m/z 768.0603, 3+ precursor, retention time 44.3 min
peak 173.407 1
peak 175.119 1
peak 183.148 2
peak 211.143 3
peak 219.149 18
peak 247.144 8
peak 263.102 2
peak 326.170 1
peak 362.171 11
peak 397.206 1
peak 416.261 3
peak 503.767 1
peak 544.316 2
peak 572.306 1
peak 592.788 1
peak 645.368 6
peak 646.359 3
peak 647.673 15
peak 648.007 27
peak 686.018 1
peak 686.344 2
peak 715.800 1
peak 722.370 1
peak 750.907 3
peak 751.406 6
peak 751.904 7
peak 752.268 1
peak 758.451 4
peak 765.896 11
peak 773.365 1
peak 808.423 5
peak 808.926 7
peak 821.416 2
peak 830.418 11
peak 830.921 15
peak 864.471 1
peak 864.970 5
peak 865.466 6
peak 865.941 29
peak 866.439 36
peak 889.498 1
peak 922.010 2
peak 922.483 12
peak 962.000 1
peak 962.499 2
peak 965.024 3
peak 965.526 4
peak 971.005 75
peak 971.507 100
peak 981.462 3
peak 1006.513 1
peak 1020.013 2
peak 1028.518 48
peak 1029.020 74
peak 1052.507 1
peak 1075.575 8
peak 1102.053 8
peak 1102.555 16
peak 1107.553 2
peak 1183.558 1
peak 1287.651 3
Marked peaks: 175.119 [y1]; 416.261 [y4]; 544.316 [y5]; 645.368 [y6]; 758.451 [y7]; 889.498 [y8]; 1075.575 [y9]; 1287.651 [y11]; 765.896 [y13++]; 830.418 [y14++]; 865.941 [y15++]; 922.483 [y16++]; 971.005 [y17++]; 647.673 [y17+++]; 1028.518 [y18++]; 686.018 [y18+++]; 1102.053 [y19++]; 247.144 [b2]; 362.171 [b3]; 572.306 [b5]; 1029.020 [b18++]; 821.416 [y14-H2O++]; 962.000 [y17-H2O++]; 962.499 [y17-NH3++]; 1020.013 [b18-H2O++]; 219.149 [a2]; 183.148 [internal PL-CO]; 211.143 [internal PL]; 263.102 [internal FD]; 326.170 [internal DPL]; 397.206 [internal DPLA]; 648.007 [y17+++ iso1]; 830.921 [y14++ iso1]; 866.439 [y15++ iso1]; 971.507 [y17++ iso1]; 1102.555 [y19++ iso1]
Putative peptide: VFDPLAESRPDWMITQGIAR
Posterior probability: 0.99
Molecular formula: C103H160N28O30S; Precursor mass error: +0.6 ppm; Share of listed intensity explained: 89%; Bond coverage: 16 of 19; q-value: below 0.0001; Neutral mass: 2301.159 Da

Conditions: The sample comes from Ferrimicrobium acidiphilum DSM 19497. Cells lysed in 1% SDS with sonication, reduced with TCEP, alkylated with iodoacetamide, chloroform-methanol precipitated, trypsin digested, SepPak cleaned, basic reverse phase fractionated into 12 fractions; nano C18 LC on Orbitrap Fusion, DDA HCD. Sample conditions: strain: DSM 19497; material: cells. Digestion: trypsin. Acquired on Orbitrap Fusion with HCD.